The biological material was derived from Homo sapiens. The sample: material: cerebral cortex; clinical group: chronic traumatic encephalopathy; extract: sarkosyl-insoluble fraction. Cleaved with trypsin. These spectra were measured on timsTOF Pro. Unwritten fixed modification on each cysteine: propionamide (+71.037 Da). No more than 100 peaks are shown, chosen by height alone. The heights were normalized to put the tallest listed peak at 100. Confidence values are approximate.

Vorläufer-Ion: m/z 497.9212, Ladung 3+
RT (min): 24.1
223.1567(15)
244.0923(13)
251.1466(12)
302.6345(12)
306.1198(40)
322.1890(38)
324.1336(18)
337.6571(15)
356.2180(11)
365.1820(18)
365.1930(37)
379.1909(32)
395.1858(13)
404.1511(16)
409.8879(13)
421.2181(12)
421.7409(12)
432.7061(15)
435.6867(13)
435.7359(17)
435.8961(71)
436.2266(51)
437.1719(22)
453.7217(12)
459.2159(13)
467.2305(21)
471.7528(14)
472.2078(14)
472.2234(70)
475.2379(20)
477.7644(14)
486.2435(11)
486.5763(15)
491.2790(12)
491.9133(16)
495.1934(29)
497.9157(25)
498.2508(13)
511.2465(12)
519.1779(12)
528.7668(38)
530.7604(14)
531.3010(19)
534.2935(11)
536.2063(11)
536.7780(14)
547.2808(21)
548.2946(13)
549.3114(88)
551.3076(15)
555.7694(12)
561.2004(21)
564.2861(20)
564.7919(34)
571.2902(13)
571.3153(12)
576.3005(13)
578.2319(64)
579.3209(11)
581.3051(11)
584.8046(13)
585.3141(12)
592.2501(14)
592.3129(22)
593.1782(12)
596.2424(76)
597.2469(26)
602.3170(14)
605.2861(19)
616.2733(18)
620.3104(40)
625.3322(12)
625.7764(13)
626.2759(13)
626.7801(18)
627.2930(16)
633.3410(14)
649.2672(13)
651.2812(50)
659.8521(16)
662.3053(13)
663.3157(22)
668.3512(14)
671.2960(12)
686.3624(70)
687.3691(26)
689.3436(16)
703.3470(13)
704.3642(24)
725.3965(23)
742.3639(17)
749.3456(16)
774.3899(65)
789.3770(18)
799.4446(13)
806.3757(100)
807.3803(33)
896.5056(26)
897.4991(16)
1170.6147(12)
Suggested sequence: GEHGNTPLHLAMSK
P(correct): 99%
Next best: -
Molecular formula: C63H102N20O20S; Bond coverage: 9 of 13; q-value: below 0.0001; From protein: 85/88 kDa calcium-independent phospholipase A2 (PLA2G6, O60733); Precursor neutral mass: 1490.742 Da
Annotation:
| m/z | ion |
|---|---|
| 306.1198 | b3-H2O |
| 322.1890 | internal-HLA |
| 324.1336 | b3 |
| 365.1820 | y3 |
| 395.1858 | b8-NH3^2 |
| 435.8961 | y12^3 |
| 436.2266 | y12^3+i |
| 472.2234 | b9^2 |
| 491.9133 | p-H2O^3 |
| 495.1934 | b5 |
| 497.9157 | p^3 |
| 498.2508 | p^3+i |
| 528.7668 | b10^2 |
| 531.3010 | y5-H2O |
| 549.3114 | y5 |
| 555.7694 | b11-NH3^2 |
| 564.2861 | b11^2 |
| 576.3005 | y11-NH3^2 |
| 578.2319 | b6-H2O |
| 584.8046 | y11^2 |
| 596.2424 | b6 |
| 597.2469 | b6+i |
| 668.3512 | y6-H2O |
| 686.3624 | y6 |
| 687.3691 | y6+i |
| 799.4446 | y7 |
| 806.3757 | b8 |
| 807.3803 | b8+i |
| 896.5056 | y8 |